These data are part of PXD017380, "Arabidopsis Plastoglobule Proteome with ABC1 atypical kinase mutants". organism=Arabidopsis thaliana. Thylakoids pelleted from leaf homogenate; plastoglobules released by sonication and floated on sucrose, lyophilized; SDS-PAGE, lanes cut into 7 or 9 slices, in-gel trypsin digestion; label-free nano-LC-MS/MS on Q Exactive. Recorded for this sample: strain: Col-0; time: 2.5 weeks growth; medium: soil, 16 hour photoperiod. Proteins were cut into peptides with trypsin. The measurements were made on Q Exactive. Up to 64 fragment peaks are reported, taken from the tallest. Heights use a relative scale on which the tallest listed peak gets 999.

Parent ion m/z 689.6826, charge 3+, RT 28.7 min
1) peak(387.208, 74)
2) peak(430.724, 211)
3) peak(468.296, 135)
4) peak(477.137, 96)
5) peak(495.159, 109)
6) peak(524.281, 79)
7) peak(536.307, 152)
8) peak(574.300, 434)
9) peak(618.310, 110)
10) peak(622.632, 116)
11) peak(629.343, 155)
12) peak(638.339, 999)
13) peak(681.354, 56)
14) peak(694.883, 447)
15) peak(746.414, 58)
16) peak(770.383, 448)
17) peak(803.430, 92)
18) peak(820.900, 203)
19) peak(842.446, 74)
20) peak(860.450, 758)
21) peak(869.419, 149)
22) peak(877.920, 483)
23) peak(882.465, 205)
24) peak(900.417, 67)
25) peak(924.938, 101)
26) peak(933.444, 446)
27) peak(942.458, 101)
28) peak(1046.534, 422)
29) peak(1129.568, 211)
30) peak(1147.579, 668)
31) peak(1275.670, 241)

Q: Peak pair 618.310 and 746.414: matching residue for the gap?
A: Observed 128.104, residue mass 128.095, matched to lysine (K).

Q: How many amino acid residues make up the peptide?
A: The peptide is 18 residues long.

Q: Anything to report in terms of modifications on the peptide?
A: Yes, list trioxidation on C6.

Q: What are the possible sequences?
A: ALQNTC(triox)LKTWGGKEENVK
Match probability: 90%

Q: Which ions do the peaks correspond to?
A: 638.339 [y11++] | 860.450 [y8] | 1147.579 [y10] | 877.920 [y15++] | 770.383 [y13++] | 694.883 [y12++] | 933.444 [y16-NH3++] | 574.300 [y10++] | 1046.534 [y9] | 1275.670 [y11] | 1129.568 [y10-H2O] | 430.724 [y8++] | 820.900 [y14++] | 629.343 [y11-H2O++] | 869.419 [y15-NH3++] | 618.310 [y5] | 803.430 [y7] | 842.446 [y8-H2O] | 746.414 [y6]

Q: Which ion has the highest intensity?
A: The peak at m/z 638.339 belongs to y11++, i.e. the last 11 residues (KTWGGKEENVK), charge 2+.

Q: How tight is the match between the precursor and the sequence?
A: The calculated m/z is 689.6774, so the error is +7.6 ppm.

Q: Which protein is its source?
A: Fructose-bisphosphate aldolase 1, chloroplastic (FBA1, Q9SJU4), residues 341 to 358.